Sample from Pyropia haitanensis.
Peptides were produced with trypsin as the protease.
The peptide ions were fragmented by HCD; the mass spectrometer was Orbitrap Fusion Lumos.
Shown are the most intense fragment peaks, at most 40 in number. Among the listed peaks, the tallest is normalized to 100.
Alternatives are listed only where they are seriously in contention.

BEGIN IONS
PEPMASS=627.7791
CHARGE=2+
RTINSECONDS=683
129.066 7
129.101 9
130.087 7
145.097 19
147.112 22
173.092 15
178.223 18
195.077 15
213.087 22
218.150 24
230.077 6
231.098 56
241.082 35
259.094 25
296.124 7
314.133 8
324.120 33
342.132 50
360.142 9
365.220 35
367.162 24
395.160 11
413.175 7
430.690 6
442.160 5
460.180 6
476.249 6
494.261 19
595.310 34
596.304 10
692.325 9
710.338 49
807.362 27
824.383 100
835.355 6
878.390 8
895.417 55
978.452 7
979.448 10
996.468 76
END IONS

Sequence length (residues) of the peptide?
It has 11 residues.

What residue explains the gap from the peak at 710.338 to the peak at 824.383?
The gap is 114.045, which matches asparagine (N), residue mass 114.043.

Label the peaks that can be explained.
m/z 147.112: y1
m/z 218.150: y2
m/z 365.220: y3
m/z 494.261: y4
m/z 595.310: y5
m/z 710.338: y6
m/z 824.383: y7
m/z 895.417: y8
m/z 996.468: y9
m/z 259.094: b2
m/z 360.142: b3
m/z 129.101: y1-H2O
m/z 130.087: y1-NH3
m/z 476.249: y4-H2O
m/z 692.325: y6-H2O
m/z 807.362: y7-NH3
m/z 878.390: y8-NH3
m/z 978.452: y9-H2O
m/z 979.448: y9-NH3
m/z 241.082: b2-H2O
m/z 342.132: b3-H2O
m/z 231.098: a2
m/z 145.097: int(TA-CO)
m/z 173.092: int(TA)
m/z 230.077: int(ND)

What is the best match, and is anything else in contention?
EETANDTEFAK
Confidence: 99%

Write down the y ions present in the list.
y1, y2, y3, y4, y5, y6, y7, y8 and y9.

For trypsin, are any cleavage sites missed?
None were missed.

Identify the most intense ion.
Ion: y7. m/z: 824.383. Corresponds to the last 7 residues (NDTEFAK), charge 1+.